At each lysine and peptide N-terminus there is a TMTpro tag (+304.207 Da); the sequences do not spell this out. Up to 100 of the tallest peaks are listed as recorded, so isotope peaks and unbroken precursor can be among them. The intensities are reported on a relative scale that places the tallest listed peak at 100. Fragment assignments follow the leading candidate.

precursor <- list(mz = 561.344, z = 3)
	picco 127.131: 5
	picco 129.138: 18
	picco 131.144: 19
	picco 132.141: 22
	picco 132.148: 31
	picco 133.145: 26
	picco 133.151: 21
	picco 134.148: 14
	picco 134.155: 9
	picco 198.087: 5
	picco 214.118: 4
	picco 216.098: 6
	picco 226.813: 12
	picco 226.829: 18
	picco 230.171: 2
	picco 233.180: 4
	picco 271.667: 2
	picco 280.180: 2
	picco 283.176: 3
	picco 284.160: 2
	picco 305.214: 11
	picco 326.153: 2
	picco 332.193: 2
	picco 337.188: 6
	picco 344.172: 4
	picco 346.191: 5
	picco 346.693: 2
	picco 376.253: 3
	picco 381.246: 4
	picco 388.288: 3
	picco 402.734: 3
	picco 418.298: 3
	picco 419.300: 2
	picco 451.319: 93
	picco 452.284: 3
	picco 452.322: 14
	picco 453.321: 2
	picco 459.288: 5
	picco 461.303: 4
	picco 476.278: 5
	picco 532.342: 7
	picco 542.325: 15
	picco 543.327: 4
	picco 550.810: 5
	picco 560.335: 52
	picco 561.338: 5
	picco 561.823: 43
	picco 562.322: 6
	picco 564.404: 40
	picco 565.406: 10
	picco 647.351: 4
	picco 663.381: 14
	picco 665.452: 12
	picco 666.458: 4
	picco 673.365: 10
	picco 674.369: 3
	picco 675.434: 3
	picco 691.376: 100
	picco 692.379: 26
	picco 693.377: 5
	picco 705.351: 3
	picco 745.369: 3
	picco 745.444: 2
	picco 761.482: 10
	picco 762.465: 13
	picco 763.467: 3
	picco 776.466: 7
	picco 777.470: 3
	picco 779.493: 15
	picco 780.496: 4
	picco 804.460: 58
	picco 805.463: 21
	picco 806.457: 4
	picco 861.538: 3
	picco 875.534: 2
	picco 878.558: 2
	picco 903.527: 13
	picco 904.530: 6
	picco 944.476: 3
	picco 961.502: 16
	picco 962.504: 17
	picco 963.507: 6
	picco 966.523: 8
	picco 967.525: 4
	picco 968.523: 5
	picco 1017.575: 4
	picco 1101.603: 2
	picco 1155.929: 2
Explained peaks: 127.13 reporter; 129.14 reporter; 131.14 reporter; 132.14 reporter; 132.15 reporter; 133.15 reporter; 133.15 reporter; 134.15 reporter; 134.16 reporter; 198.09 int NT-H2O; 214.12 int VN; 216.10 int NT; 305.21 intact tag; 381.25 y4-H2O^2+; 451.32 y1; 452.32 y1 M+1; 453.32 y1 M+2; 459.29 b2; 532.34 a3; 542.33 b3-H2O; 543.33 b3-H2O M+1; 564.40 y2; 565.41 y2 M+1; 663.38 a4; 665.45 y3; 666.46 y3 M+1; 673.37 b4-H2O; 674.37 b4-H2O M+1; 691.38 b4; 692.38 b4 M+1; 693.38 b4 M+2; 761.48 y4-H2O; 762.47 y4-NH3; 763.47 y4-NH3 M+1; 776.47 a5; 777.47 a5 M+1; 779.49 y4; 780.50 y4 M+1; 804.46 b5; 805.46 b5 M+1; 861.54 y5-NH3; 875.53 a6; 878.56 y5; 903.53 b6; 904.53 b6 M+1; 1017.58 b7
Top candidate: PGTMLVNTIK
Confidence: 99%
Modifications: only the fixed ones
Chemical formula: C63[13C]14H134N14[15N]4O20S
Explained intensity: 72%
Backbone bonds with an ion: 7 of 9
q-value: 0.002
Measured neutral mass: 1681.010 Da

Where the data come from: The digestion used trypsin. Recorded on Orbitrap Fusion Lumos.